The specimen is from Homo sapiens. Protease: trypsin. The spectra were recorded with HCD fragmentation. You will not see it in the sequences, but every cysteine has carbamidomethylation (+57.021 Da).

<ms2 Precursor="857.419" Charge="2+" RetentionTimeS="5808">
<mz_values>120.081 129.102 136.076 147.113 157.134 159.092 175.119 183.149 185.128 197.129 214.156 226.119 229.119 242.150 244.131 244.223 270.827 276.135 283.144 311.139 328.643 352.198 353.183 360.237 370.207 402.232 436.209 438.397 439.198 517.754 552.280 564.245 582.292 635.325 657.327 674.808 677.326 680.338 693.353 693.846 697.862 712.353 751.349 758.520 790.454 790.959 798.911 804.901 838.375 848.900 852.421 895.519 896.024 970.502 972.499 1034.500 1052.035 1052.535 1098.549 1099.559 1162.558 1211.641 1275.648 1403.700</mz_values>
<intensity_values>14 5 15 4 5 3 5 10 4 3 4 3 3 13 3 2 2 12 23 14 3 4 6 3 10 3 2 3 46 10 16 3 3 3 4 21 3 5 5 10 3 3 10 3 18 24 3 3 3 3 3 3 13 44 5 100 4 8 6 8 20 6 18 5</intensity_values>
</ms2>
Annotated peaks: immonium F at 120.081, immonium Y at 136.076, y1 at 175.119, internal QL-CO at 214.156, internal QP at 226.119, internal QL at 242.150, internal FQ at 276.135, a2 at 283.144, b2 at 311.139, internal QLQ at 370.207, b3 at 439.198, y8 2+ at 517.754, b4 at 552.280, y4 at 564.245, y5 at 677.326, b5 at 680.338, y11-H2O 2+ at 693.353, y11-NH3 2+ at 693.846, precursor-NH3 2+ at 848.900, y8-CH4SO at 970.502, y8 at 1034.500, y9 at 1162.558, y10-CH4SO at 1211.641, y10 at 1275.648, y11 at 1403.700
Possible identities:
  YFQLQPM(ox)LLEMER - very high
Modifications: oxidation on M7
Chemical formula: C77H120N18O22S2
Explained intensity: 65%
Bond coverage: 7 of 12
Source protein: BTB/POZ domain-containing protein KCTD1 (KCTD1, Q719H9)
Location: 114-126
Protein's organism: Homo sapiens
Neutral mass: 1712.823 Da
Order not fixed by the main ion series: Y1-F2, P6-L8, E10-E12